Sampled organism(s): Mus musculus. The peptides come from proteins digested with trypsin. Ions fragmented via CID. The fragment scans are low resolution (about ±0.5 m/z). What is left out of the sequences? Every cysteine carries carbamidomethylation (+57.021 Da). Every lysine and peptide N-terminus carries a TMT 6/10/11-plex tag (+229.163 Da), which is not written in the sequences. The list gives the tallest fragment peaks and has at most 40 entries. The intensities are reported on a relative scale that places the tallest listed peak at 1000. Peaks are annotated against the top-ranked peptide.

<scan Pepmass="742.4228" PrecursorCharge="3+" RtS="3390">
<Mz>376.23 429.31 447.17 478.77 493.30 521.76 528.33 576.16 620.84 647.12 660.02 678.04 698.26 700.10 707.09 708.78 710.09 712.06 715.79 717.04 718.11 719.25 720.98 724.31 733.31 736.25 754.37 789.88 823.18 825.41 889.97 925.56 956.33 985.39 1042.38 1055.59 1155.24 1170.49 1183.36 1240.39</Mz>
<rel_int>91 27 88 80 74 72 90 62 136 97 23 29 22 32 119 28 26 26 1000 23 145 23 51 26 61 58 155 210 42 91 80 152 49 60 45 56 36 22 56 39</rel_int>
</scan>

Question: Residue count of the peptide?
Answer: 19 residues long.

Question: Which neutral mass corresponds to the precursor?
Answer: It comes to 2224.247 Da, via (m/z − 1.00728) × 3.

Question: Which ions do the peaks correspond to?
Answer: [(376.23, "y1 +K"), (447.17, "y2 +A"), (576.16, "y3 +E"), (647.12, "y4 +A"), (718.11, "y5 +A"), (985.39, "y8 +PGL"), (493.30, "y8++"), (1042.38, "y9 +G"), (521.76, "y9++"), (1170.49, "y10 +Q"), (956.33, "b8"), (1055.59, "b9 +V"), (528.33, "b9++"), (1183.36, "b10 +Q"), (1240.39, "b11 +G"), (620.84, "b11++"), (754.37, "b14++ +PGL"), (789.88, "b15++ +A"), (825.41, "b16++ +A"), (889.97, "b17++ +E"), (925.56, "b18++ +A"), (719.25, "y5 isotope")]

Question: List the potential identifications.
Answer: ETPAGTAVVQGPGLAAEAK
P(correct): 0.99

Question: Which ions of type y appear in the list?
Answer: y1, y2, y3, y4, y5, y8, y9 and y10.

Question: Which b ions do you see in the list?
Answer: b8, b9, b10, b11, b14, b15, b16, b17 and b18.

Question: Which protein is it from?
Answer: Death-inducer obliterator 1 (Dido1, Q8C9B9), residues 1590 to 1608.

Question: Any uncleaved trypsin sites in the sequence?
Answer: Missed cleavages: none.